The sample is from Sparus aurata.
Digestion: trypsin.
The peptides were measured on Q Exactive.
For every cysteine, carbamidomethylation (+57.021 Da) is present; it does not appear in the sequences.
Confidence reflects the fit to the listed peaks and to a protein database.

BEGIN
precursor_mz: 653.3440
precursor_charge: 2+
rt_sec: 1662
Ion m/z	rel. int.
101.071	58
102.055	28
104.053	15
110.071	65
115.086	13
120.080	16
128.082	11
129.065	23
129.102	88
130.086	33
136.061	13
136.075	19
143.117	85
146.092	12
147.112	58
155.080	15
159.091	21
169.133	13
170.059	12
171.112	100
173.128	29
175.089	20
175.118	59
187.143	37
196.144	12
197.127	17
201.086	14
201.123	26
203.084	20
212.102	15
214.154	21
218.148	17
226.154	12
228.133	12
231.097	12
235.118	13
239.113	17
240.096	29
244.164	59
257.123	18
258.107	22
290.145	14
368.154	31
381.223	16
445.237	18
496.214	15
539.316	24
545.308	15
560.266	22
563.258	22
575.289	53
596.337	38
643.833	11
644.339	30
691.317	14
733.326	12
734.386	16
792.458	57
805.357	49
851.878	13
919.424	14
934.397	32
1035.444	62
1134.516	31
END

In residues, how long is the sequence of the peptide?
Length: 12 residues.

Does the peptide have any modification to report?
None.

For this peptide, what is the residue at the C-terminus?
Lysine, i.e. K.

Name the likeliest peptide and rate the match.
1. QQQEPVGPPTPK: very high, 99%

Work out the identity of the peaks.
m/z 101.071: a1
m/z 102.055: immonium E
m/z 129.102: y1-H2O
m/z 130.086: y1-NH3
m/z 147.112: y1
m/z 226.154: y2-H2O
m/z 239.113: b2-H2O
m/z 240.096: b2-NH3
m/z 244.164: y2
m/z 257.123: b2
m/z 368.154: b3-NH3
m/z 496.214: b4-H2O
m/z 539.316: y5
m/z 596.337: y6
m/z 644.339: precursor-H2O(2+)
m/z 792.458: y8
Probably mixed in: AVVTENQCIDR (2+, m/z 652.82): b2 171.112, y1 175.118, y2 290.145, y4 563.258, y5 691.317, y6 805.357, y7 934.397, y8 1035.444, y9 1134.516